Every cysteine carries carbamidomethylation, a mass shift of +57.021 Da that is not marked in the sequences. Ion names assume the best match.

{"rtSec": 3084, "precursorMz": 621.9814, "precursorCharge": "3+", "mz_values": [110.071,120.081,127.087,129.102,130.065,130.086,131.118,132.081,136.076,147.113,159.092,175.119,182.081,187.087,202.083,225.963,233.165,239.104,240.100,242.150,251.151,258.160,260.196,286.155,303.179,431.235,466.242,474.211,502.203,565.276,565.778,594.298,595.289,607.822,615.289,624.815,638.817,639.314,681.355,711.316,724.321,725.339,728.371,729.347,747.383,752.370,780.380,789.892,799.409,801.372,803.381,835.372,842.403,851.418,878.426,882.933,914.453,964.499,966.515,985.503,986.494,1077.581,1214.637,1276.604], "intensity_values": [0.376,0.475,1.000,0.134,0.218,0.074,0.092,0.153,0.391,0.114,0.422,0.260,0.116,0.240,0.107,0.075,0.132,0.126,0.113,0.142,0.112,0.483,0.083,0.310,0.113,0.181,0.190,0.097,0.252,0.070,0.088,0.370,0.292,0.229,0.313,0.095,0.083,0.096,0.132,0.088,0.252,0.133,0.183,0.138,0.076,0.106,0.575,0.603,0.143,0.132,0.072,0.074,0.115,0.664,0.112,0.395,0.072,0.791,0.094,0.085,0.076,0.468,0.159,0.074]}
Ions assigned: y1 175.119, y2 303.179, y3 431.235, y4 594.298, y5 780.380, y6 851.418, y7 964.499, y8 1077.581, y9 1214.637, y9++ 607.822, y12++ 789.892, y13++ 882.933, b2 286.155, a2 258.160, internal SN 202.083, internal HL 251.151, internal SNYH 502.203, imm. H 110.071, imm. Y 136.076, imm. W 159.092
Assignment: VWSNYHLLAWYQQR [0.99]
Molecular formula: C89H122N24O21 | Theoretical neutral mass: 1862.9216 Da | Precursor error: +0.4 ppm | Intensity explained: 52% | Bonds covered: 11 of 13 | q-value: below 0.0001 | Observed mass: 1862.922 Da | Order not shown by the fragments: S3-Y5

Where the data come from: Source species: Scophthalmus maximus. Recorded for this sample: material: liver lipid droplets; time: 48 hours post-injection; treatment: PBS injection (control). enzyme=trypsin. Fragmentation was carried out by HCD, with Q Exactive HF as the instrument.